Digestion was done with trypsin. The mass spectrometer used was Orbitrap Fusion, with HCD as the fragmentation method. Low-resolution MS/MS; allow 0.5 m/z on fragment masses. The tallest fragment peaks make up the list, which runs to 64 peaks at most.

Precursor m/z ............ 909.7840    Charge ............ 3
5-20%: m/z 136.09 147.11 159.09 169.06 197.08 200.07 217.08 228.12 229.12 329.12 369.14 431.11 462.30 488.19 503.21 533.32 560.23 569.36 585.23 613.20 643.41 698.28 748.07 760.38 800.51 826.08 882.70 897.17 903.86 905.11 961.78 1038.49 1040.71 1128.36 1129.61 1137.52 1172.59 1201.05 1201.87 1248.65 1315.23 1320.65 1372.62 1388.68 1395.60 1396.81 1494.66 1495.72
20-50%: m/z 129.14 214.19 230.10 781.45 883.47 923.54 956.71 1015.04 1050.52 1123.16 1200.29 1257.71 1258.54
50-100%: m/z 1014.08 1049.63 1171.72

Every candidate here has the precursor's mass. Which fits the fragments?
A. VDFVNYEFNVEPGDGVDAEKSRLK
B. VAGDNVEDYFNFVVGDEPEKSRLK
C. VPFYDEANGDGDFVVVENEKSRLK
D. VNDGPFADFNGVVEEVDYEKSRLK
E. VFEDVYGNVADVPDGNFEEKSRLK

Best fit: D

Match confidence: 0.99
Annotated peaks:
| m/z | ion |
|---|---|
| 1014.08 | y17(2+) |
| 1049.63 | y18(2+) |
| 1171.72 | y20(2+) |
| 956.71 | y16(2+) |
| 1200.29 | y21(2+) |
| 1123.16 | y19(2+) |
| 781.45 | y20(3+) |
| 1257.71 | y22(2+) |
| 923.54 | y7 |
| 214.19 | b2 |
| 129.14 | y1-18 |
| 1038.49 | y8 |
| 826.08 | y14(2+) |
| 1137.52 | y9 |
| 760.38 | y6 |
| 1494.66 | y12 |
| 329.12 | b3 |
| 1395.60 | y11 |
| 1495.72 | y12 M+1 |
| 748.07 | y12(2+) |
| 136.09 | imm. Y |
| 903.86 | precursor-18(3+) |
| 197.08 | b2-17 |
| 503.21 | y4 |
| 462.30 | y7(2+) |
| 800.51 | y21(3+) |
| 369.14 | b4-17 |
| 147.11 | y1 |
| 569.36 | y9(2+) |
| 1248.65 | y10-18 or y22-18(2+) |
| 698.28 | y11(2+) |